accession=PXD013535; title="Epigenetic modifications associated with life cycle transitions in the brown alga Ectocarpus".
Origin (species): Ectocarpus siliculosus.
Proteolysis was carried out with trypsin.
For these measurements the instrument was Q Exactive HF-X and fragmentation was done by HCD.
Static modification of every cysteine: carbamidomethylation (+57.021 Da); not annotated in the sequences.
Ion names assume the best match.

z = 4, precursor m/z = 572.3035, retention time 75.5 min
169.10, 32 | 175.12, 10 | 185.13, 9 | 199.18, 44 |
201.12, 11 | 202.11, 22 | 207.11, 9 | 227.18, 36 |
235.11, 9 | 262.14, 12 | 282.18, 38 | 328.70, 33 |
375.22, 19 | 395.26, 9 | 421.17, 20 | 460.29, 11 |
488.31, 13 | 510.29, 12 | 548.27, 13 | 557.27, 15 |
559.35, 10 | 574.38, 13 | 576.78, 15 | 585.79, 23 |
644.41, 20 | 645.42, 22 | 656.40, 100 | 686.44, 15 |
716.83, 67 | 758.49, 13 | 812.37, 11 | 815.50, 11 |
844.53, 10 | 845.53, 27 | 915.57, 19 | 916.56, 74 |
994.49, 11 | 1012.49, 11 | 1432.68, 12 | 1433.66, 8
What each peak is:
  262.14 y2
  375.22 y3
  488.31 y4
  559.35 y5
  656.40 y6
  328.70 y6^2+
  235.11 b2
  1012.49 b9
  557.27 b10^2+
  585.79 b11^2+
  716.83 b13^2+
  994.49 b9-H2O
  548.27 b10-H2O^2+
  576.78 b11-H2O^2+
  207.11 a2
  169.10 internal PA
  185.13 internal AI
  199.18 internal II-CO
  201.12 internal SL
  227.18 internal II
  282.18 internal PAI
  395.26 internal PAII
  421.17 internal TGFD
  510.29 internal PAIID
What it could be:
  AYVHHGFSLTGFDVVPAIIDK | almost certain
Mods: none | Calculated monoisotopic mass: 2285.1845 Da | Matched intensity: 66% | Source protein: GDP-mannose 6-dehydrogenase (ALGD2, D7FM80) | Taxon: Ectocarpus siliculosus | Order taken from the database: A1-Y2, V3-L9, F12-D13, D20-K21